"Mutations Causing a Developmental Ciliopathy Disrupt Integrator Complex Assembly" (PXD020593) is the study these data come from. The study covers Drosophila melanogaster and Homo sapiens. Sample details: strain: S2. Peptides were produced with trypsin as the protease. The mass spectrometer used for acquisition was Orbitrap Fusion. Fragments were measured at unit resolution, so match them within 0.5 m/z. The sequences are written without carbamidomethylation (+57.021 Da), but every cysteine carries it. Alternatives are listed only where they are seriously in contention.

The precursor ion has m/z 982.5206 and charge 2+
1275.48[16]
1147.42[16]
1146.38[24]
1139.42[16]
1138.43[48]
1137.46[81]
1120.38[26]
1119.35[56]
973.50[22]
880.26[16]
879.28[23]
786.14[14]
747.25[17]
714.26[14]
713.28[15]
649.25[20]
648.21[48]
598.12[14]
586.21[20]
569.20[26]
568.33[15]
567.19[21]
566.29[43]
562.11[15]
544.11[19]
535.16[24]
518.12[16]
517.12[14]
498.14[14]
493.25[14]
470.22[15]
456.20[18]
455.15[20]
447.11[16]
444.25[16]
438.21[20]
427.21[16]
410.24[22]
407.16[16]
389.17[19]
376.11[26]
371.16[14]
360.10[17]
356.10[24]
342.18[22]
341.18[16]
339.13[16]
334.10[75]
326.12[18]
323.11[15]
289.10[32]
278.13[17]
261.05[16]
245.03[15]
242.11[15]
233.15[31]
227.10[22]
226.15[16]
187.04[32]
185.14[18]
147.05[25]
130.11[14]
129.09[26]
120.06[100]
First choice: LAGNVMLQPFLMSTTAAAK
Confidence: 99%
PTMs: none
Elemental formula: C87H146N22O25S2
Error: -0.2 ppm
Share of listed intensity explained: 38%
Cleavages seen: 11 of 18
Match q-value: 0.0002
Observed mass: 1963.027 Da
Order taken from the database: L1-A2, L7-Q8, P9-M12
Peak identities:
mz,ion
120.06,immonium F
129.09,y1-18
147.05,y1
185.14,b2
242.11,b3
289.10,y3
339.13,b4-17
342.18,y4-18
356.10,b4
360.10,y4
427.21,a5
438.21,b5-17
455.15,b5
562.11,y6
569.20,b6-17
586.21,b6
649.25,y7
973.50,parent-18^2+
1137.46,y11
1138.43,y11 isotope